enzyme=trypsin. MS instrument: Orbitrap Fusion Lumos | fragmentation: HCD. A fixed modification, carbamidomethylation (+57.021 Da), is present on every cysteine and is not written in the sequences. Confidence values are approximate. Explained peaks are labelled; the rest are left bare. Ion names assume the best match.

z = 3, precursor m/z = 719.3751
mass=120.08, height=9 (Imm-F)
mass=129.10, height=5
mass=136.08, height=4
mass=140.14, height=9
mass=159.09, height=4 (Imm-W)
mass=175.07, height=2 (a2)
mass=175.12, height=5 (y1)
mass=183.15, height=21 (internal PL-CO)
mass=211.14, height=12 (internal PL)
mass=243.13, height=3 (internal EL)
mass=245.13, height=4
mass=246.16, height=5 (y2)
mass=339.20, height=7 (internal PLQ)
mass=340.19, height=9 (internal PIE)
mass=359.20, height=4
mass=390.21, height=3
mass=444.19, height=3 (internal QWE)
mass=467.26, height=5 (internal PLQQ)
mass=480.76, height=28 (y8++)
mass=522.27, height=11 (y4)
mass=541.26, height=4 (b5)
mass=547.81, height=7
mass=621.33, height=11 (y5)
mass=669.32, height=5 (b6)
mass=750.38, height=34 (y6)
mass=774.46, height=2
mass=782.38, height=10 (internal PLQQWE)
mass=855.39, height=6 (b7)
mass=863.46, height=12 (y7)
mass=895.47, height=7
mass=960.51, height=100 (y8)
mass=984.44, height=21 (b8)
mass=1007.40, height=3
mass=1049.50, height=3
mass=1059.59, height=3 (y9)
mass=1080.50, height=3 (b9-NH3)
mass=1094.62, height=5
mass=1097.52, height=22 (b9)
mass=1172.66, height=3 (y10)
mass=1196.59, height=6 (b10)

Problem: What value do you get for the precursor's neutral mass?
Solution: The calculation (m/z − 1.00728) × 3 returns 2155.103 Da.

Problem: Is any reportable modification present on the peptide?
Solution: No modification to report.

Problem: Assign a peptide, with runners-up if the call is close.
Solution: SDPLQQWELVPIEVFEAR
Conf.: 99%
Could also be: nothing close

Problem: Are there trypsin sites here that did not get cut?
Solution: Missed cleavages: none.